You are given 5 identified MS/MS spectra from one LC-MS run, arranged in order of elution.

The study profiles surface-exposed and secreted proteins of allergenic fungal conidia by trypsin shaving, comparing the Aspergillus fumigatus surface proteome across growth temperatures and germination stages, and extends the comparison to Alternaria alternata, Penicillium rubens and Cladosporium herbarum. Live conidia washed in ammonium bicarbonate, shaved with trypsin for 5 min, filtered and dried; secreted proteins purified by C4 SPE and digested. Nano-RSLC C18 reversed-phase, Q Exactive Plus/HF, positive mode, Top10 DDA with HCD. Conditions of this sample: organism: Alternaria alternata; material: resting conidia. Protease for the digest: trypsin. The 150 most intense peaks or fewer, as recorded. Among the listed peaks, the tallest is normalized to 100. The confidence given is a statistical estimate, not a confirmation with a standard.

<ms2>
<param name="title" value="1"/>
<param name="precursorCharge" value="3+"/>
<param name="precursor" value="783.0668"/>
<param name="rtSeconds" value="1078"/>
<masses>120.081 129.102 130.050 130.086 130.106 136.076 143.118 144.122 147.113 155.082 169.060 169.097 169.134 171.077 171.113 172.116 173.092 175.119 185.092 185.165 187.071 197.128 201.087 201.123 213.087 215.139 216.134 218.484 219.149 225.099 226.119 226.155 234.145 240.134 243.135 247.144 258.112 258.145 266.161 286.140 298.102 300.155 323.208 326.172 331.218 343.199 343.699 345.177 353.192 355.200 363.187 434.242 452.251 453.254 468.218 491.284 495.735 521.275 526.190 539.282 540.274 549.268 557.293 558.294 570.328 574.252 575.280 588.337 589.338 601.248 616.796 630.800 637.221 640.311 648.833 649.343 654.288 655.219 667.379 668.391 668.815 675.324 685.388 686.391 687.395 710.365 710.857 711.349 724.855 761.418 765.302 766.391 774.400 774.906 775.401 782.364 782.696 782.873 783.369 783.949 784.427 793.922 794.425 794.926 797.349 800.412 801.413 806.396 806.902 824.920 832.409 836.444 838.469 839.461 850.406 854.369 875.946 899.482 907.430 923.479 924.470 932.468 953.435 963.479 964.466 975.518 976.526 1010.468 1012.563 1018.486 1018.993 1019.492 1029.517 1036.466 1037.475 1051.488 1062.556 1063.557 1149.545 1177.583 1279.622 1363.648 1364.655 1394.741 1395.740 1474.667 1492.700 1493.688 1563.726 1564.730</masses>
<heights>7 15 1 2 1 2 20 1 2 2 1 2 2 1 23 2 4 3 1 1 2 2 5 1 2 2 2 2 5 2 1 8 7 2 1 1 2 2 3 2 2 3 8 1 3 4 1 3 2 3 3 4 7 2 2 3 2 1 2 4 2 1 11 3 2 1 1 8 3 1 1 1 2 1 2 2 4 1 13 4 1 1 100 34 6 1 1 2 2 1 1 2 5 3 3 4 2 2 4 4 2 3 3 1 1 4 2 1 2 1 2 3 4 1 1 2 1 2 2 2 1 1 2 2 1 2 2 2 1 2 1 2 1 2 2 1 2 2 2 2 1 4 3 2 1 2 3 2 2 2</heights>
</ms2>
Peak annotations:
- y1, 147.113
- y2, 234.145
- y3, 363.187
- y4, 491.284
- y5, 588.337
- y6, 685.388
- y6++, 343.199
- y7, 800.412
- y8, 899.482
- y9, 1012.563
- y13, 1394.741
- b2, 171.113
- b3, 300.155
- b6, 601.248
- b9, 953.435
- b10, 1010.468
- b14++, 724.855
- b15++, 774.400
- y1-H2O, 129.102
- y1-NH3, 130.086
- y2-H2O, 216.134
- y3-H2O, 345.177
- y3-H2O++, 173.092
- y5-H2O, 570.328
- y6-H2O, 667.379
- a2, 143.118
- internal GP, 155.082
- internal EG-H2O, 169.060
- internal PV-CO, 169.134
- internal DP-CO, 185.092
- internal EG, 187.071
- internal PV, 197.128
- internal AE, 201.087
- internal DP, 213.087
- internal EL-CO, 215.139
- internal SH, 225.099
- internal PK, 226.155
- internal KE-H2O, 240.134
- internal EL, 243.135
- internal KE, 258.145
- internal HK, 266.161
- internal PPK, 323.208
- internal PVE, 326.172
- internal SHK, 353.192
- internal PKE, 355.200
- internal PPKE, 452.251
- internal DSHK, 468.218
- internal PPKES, 539.282
- y1-H2O 13C, 130.106
- a2 13C, 144.122
- b2 13C, 172.116
- y6++ 13C, 343.699
- internal PPKE 13C, 453.254
- y5 13C, 589.338
- y6 13C, 686.391
- y6 13C2, 687.395
- b15++ 13C, 774.906
- y7 13C, 801.413
- y13 13C, 1395.740
Rank 1: VAEGEDSHKGPVELVDPPKESK, confident
Intensity explained: 65%; Protein match: Multisynthetase complex auxiliary component p43 (AA0117_g6564, A0A177DL17); Location: 355-376; Order taken from the database: V1-A2, G4-D6, S7-K9, P11-E13

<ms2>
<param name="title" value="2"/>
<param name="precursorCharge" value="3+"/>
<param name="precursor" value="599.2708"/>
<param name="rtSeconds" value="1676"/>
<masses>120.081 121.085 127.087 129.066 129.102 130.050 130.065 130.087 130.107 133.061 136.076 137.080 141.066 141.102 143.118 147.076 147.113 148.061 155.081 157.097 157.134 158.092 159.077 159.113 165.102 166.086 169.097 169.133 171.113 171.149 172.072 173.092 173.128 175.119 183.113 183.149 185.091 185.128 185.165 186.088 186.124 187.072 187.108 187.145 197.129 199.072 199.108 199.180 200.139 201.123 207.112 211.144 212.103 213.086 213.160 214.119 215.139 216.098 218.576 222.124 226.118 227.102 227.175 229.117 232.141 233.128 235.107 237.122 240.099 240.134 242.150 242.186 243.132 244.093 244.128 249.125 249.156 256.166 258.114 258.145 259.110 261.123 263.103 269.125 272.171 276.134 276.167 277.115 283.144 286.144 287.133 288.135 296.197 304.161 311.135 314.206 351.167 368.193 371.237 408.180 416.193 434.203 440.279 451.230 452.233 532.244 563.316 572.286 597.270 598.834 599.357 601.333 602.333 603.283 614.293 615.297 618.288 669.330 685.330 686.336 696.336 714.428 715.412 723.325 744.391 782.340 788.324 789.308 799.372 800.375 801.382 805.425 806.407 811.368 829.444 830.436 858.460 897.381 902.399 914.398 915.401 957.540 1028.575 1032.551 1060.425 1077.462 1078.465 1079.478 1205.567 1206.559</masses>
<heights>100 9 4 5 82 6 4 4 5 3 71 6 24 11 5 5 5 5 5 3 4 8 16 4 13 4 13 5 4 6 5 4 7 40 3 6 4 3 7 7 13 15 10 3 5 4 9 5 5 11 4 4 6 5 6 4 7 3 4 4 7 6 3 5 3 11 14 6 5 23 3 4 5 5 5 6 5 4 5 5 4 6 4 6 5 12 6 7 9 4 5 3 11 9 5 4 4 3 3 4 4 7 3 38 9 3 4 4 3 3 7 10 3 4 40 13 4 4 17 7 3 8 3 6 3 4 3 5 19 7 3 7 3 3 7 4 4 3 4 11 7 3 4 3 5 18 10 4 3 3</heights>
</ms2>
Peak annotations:
- y1, 175.119
- y2, 304.161
- y3, 451.230
- y3++, 226.118
- y4, 614.293
- y5, 685.330
- y6, 799.372
- y7, 914.398
- y8, 1077.462
- y9, 1205.567
- y9++, 603.283
- b2, 187.072
- y1-NH3, 158.092
- y2-NH3, 287.133
- y3-NH3, 434.203
- y4-NH3, 597.270
- y6-NH3, 782.340
- y7-NH3, 897.381
- y11-NH3++, 723.325
- b6-H2O++, 351.167
- a2, 159.077
- internal NA, 186.088
- internal AY-CO, 207.112
- internal AY, 235.107
- internal EK-H2O, 240.134
- internal EK, 258.145
- internal DF, 263.103
- internal FQ, 276.134
- imm. F, 120.081
- imm. Y, 136.076
- imm. F 13C, 121.085
- imm. Y 13C, 137.080
- y3 13C, 452.233
- y4 13C, 615.297
- y5 13C, 686.336
- y6 13C, 800.375
- y6 13C2, 801.382
- y7 13C, 915.401
- y8 13C, 1078.465
- y8 13C2, 1079.478
Rank 1: ADFQEKYDNAYFER, confident
Intensity explained: 47%; Order taken from the database: A1-D2, F3-E5

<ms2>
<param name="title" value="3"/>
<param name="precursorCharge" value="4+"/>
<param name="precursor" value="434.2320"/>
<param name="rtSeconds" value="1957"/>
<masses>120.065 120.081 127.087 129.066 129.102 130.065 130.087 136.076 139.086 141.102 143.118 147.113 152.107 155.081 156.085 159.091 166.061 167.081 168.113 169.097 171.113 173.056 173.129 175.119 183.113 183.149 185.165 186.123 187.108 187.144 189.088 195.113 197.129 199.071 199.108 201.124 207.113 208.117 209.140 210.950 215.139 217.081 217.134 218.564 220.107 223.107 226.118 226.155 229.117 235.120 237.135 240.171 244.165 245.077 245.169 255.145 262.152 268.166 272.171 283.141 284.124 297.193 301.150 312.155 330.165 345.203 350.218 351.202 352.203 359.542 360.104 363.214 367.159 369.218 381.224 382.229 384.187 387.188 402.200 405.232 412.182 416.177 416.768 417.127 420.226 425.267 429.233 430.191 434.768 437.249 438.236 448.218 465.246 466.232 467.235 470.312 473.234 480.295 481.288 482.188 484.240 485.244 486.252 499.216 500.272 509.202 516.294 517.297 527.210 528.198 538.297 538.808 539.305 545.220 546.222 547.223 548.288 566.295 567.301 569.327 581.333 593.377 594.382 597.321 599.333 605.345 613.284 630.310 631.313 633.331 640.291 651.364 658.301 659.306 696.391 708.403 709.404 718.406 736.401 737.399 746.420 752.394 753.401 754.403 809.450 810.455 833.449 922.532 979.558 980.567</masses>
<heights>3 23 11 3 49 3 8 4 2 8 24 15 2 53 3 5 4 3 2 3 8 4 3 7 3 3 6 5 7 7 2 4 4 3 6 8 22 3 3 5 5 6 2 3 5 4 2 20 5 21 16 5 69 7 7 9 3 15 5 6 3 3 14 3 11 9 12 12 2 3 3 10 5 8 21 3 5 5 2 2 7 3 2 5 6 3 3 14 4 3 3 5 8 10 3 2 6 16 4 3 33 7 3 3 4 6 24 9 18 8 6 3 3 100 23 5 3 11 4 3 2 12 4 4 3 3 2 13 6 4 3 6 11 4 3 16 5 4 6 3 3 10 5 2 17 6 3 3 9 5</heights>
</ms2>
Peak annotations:
- y1, 147.113
- y2, 244.165
- y3, 381.224
- y4, 480.295
- y5, 593.377
- y5++, 297.193
- y6, 708.403
- y7, 809.450
- y7++, 405.232
- y8, 922.532
- y9, 979.558
- y10++, 538.808
- y10+++, 359.542
- b2, 186.123
- b3, 301.150
- b4, 430.191
- b5, 545.220
- b6, 658.301
- y1-H2O, 129.102
- y1-NH3, 130.087
- y2-H2O, 226.155
- y3-H2O, 363.214
- b2-H2O, 168.113
- b2-NH3, 169.097
- b3-H2O, 283.141
- b3-NH3, 284.124
- b4-H2O, 412.182
- b5-H2O, 527.210
- b5-NH3, 528.198
- b6-H2O, 640.291
- a4, 402.200
- a6, 630.310
- internal IPG, 268.166
- internal LTD-H2O, 312.155
- internal LTD, 330.165
- internal IVH, 350.218
- internal DED, 360.104
- internal GLTD, 387.188
- internal GDED, 417.127
- internal TDIV, 429.233
- internal DIVH, 465.246
- internal PGLTD, 484.240
- internal PGLTDI, 597.321
- y2 13C, 245.169
- y3 13C, 382.229
- internal PGLTD 13C, 485.244
- internal PGLTD 13C2, 486.252
- y10++ 13C, 539.305
- b5 13C, 546.222
- b5 13C2, 547.223
- y5 13C, 594.382
- a6 13C, 631.313
- b6 13C, 659.306
- y6 13C, 709.404
- y7 13C, 810.455
- y9 13C, 980.567
Rank 1: KGDEDIPGLTDIVHPK, confident
Intensity explained: 53%; Order taken from the database: K1-G2

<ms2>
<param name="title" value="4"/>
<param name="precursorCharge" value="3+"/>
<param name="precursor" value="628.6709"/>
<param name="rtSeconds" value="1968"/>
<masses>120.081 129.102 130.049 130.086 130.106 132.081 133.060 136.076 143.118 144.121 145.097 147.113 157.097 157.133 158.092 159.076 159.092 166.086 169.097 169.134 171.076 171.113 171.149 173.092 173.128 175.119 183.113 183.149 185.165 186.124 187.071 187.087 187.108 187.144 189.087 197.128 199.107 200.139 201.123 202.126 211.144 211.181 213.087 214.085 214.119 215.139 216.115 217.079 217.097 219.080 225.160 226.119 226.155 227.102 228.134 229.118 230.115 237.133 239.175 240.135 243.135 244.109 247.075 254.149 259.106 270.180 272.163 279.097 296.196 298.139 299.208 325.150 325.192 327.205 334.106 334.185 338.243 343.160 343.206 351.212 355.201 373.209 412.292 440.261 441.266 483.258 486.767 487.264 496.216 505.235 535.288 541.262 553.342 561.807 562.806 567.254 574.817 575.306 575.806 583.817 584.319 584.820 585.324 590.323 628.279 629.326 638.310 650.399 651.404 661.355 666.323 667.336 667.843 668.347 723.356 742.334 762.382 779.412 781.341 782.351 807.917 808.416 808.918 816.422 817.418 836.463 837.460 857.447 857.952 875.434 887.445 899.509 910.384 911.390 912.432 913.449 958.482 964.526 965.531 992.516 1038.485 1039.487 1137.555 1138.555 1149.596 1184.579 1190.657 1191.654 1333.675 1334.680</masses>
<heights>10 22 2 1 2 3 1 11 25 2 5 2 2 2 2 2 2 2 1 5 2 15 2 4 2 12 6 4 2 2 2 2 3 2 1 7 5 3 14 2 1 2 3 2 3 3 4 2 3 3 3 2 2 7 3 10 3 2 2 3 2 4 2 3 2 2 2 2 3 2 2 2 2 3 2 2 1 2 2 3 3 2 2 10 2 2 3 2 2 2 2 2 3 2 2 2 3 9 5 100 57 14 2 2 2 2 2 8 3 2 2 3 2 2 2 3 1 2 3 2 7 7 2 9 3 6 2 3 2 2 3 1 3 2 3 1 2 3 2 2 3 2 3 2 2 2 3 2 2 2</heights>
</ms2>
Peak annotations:
- y1, 175.119
- y6, 590.323
- y8, 816.422
- y9++, 486.767
- y10++, 535.288
- y11++, 583.817
- y14++, 779.412
- y15++, 807.917
- y16++, 857.447
- b2, 171.113
- b3, 270.180
- b4, 327.205
- b15++, 762.382
- y1-NH3, 158.092
- y3-H2O, 343.206
- y11-NH3, 1149.596
- y11-NH3++, 575.306
- b11-NH3++, 574.817
- a2, 143.118
- a4, 299.208
- internal VG-CO, 129.102
- internal TA-CO, 145.097
- internal VG, 157.097
- internal SV-H2O, 169.097
- internal TA, 173.092
- internal SV, 187.108
- internal PE-CO, 199.107
- internal DP, 213.087
- internal PE, 227.102
- internal TAG, 230.115
- internal YD, 279.097
- internal PPR, 351.212
- imm. Y, 136.076
- internal VG-CO 13C, 130.106
- a2 13C, 144.121
- y9++ 13C, 487.264
- y11-NH3++ 13C, 575.806
- y11++ 13C, 584.319
- y11++ 13C2, 584.820
- y11++ 13C3, 585.324
- y15++ 13C, 808.416
- y15++ 13C2, 808.918
- y8 13C, 817.418
- y16++ 13C, 857.952
Rank 1: GLVGLYDPPRPETAGSVR, confident
Intensity explained: 57%; Protein match: P-type Na(+) transporter (AA0117_g2571, A0A177DSE0); Location: 618-635; Order taken from the database: G1-L2, L5-D7, P11-E12, T13-G15, S16-V17

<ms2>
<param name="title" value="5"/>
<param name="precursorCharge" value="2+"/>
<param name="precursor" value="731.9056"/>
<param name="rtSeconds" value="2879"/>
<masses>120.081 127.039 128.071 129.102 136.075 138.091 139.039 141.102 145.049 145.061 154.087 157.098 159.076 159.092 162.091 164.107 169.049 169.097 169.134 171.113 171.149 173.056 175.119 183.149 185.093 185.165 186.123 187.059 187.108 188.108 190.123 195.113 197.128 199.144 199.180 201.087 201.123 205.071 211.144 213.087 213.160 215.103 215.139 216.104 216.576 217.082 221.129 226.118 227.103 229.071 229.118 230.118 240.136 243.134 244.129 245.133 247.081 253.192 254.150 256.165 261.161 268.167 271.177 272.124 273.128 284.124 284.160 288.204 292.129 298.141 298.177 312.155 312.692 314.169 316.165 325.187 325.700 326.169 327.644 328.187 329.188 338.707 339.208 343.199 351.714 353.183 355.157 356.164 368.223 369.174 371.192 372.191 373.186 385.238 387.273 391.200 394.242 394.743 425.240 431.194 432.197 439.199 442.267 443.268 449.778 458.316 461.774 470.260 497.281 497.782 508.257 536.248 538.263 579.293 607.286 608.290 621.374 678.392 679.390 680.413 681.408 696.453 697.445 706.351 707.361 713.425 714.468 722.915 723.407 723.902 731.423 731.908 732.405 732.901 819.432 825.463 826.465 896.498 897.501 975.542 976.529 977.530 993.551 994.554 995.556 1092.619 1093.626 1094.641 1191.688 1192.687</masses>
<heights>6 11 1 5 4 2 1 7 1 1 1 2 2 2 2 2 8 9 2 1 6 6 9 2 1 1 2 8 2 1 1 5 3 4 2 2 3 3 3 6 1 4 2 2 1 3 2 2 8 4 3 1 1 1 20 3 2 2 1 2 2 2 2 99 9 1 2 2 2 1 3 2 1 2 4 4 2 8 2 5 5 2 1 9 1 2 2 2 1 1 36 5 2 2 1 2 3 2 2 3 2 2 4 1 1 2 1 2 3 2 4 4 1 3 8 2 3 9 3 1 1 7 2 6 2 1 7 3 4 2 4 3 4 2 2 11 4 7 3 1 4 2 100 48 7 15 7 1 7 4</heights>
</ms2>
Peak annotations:
- y1, 175.119
- y2, 288.204
- y3, 387.273
- y5, 621.374
- y6, 678.392
- y7, 825.463
- y8, 896.498
- y9, 993.551
- y9++, 497.281
- y10, 1092.619
- y11, 1191.688
- b2, 173.056
- b3, 272.124
- b4, 371.192
- b5, 470.260
- y2-NH3, 271.177
- y9-NH3, 976.529
- b4-H2O, 353.183
- a2, 145.061
- a3, 244.129
- a4, 343.199
- a5, 442.267
- p++, 731.908
- internal GV-CO, 129.102
- internal PA-CO, 141.102
- internal GV, 157.098
- internal PA, 169.097
- internal VP-CO, 169.134
- internal AV, 171.113
- internal VV-CO, 171.149
- internal VI-CO, 185.165
- internal VP, 197.128
- internal VV, 199.144
- internal VI, 213.160
- internal GVV, 256.165
- internal VPA, 268.167
- internal GYA, 292.129
- internal PAF, 316.165
- internal PAFG, 373.186
- internal GYAV, 391.200
- internal AFGY, 439.199
- internal PAFGY, 536.248
- internal PAFGYA, 607.286
- imm. F, 120.081
- imm. Y, 136.075
- a3 13C, 245.133
- b3 13C, 273.128
- a5 13C, 443.268
- y9++ 13C, 497.782
- internal PAFGYA 13C, 608.290
- y6 13C, 679.390
- p++ 13C, 732.405
- p++ 13C2, 732.901
- y7 13C, 826.465
- y8 13C, 897.501
- y9-NH3 13C, 977.530
- y9 13C, 994.554
- y9 13C2, 995.556
- y10 13C, 1093.626
- y11 13C, 1192.687
Rank 1: DGVVVPAFGYAVIR, confident
Intensity explained: 69%; Protein match: Multicopper oxidase (AA0117_g4215, A0A177DHN2); Location: 461-474; Order taken from the database: D1-G2, Y10-A11